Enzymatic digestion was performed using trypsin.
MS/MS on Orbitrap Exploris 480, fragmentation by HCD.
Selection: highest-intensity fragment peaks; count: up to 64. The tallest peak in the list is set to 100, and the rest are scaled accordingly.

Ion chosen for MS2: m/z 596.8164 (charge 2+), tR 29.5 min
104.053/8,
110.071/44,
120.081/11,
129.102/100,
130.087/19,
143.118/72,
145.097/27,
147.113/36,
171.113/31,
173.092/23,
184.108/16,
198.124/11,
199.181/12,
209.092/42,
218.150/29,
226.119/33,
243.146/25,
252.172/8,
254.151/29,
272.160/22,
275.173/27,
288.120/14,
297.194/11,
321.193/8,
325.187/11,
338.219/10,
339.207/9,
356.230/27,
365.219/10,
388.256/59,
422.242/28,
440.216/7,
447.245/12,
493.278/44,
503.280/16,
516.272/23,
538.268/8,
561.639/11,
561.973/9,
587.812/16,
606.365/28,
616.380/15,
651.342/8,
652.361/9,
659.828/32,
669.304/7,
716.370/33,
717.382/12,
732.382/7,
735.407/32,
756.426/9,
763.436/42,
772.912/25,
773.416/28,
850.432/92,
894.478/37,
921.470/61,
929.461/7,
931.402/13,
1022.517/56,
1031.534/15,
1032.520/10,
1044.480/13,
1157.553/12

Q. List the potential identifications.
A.
1. GLTADEIAGFAK (0.99)

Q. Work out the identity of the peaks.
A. 147.113 y1, 218.150 y2, 365.219 y3, 422.242 y4, 493.278 y5, 606.365 y6, 735.407 y7, 850.432 y8, 921.470 y9, 1022.517 y10, 171.113 b2, 272.160 b3, 129.102 y1-H2O, 130.087 y1-NH3, 254.151 b3-H2O, 325.187 b4-H2O, 440.216 b5-H2O, 143.118 a2, 587.812 precursor-H2O(2+), 145.097 internal TA-CO, 173.092 internal TA, 288.120 internal TAD, 120.081 immonium F
Another precursor seems to contribute: NKLISAEHMFIDIGAK, charge 3, m/z 596.32; its peaks: 243.146 b2, 275.173 y3, 356.230 b3, 388.256 y4, 503.280 y5, 756.426 b7, 763.436 y7, 894.478 y8, 1031.534 y9